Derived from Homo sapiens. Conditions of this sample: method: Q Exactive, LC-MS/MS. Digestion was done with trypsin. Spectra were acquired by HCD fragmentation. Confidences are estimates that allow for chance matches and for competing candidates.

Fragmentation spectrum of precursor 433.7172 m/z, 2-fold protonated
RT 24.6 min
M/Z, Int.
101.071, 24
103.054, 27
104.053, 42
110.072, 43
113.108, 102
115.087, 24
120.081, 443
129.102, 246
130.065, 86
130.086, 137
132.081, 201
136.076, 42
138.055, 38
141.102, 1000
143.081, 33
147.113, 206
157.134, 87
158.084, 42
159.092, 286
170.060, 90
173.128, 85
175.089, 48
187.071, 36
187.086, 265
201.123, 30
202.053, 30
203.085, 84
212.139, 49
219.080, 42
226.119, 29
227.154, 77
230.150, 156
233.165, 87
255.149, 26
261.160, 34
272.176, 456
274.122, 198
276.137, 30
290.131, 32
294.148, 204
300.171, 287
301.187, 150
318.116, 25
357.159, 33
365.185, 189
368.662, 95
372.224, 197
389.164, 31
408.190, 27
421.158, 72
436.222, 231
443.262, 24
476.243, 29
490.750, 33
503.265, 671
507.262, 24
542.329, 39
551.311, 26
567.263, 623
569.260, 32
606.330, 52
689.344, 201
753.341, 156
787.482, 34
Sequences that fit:
#1 LWMAAM[Oxidation]K (prob. 99%)
PTMs: oxidation on M6
Elemental formula: C39H63N9O9S2
Precursor error: +1.0 ppm
Protein match: Glutathione S-transferase omega-1 (GSTO1, P78417)
Species: Homo sapiens
Neutral mass: 865.420 Da
Matched peaks: 503.265 y5-CH4SO+ | 567.263 y5+ | 272.176 a2+ | 300.171 b2+ | 159.092 imm. W | 129.102 y1-H2O+ | 436.222 y4+ | 147.113 y1+ | 294.148 y2+ | 689.344 y6-CH4SO+ | 274.122 internal-MAA | 372.224 y4-CH4SO+ | 365.185 y3+ | 230.150 y2-CH4SO+ | 753.341 y6+ | 301.187 y3-CH4SO+ | 130.086 y1-NH3+ | 368.662 y6-NH3++ | 421.158 internal-MAAM[Oxidation] | 104.053 imm. M | 389.164 internal-WMA | 276.137 y2-H2O+